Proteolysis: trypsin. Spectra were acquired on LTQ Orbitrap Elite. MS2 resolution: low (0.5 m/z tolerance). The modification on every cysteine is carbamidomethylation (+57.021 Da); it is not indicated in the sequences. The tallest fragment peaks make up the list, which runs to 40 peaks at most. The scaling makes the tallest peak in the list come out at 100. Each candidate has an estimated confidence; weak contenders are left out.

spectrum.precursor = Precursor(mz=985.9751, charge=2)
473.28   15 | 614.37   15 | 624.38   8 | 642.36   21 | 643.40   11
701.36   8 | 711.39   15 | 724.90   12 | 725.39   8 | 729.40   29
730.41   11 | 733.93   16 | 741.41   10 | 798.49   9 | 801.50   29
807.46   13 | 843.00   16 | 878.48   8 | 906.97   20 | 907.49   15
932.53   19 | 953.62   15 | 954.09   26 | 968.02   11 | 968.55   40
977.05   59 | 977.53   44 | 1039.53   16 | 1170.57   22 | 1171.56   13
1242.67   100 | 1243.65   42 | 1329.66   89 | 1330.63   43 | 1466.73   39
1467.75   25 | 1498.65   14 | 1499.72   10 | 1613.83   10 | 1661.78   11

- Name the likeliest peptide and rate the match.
  SAGAAFHSPNVMGTGIYYK
Conf.: 0.99

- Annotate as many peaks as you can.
  473.28  y3
614.37  a7
624.38  b7-H2O
642.36  b7
643.40  y5
701.36  a8
711.39  b8-H2O
724.90  y13-H2O(2+)
729.40  b8
730.41  b8 13C
733.93  y13(2+)
798.49  y14-H2O(2+) or a9
801.50  y7
807.46  y14(2+)
843.00  y15(2+)
878.48  y16(2+)
906.97  y17(2+)
932.53  y8
977.05  precursor-H2O(2+)
1039.53  b11
1170.57  b12
1171.56  b12 13C
1242.67  y11
1243.65  y11 13C
1329.66  y12
1330.63  y12 13C
1466.73  y13
1467.75  y13 13C
1498.65  b16
1499.72  b16 13C
1613.83  y14
1661.78  b17

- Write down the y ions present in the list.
  y3, y5, y7, y8, y11, y12, y13, y14, y15, y16 and y17.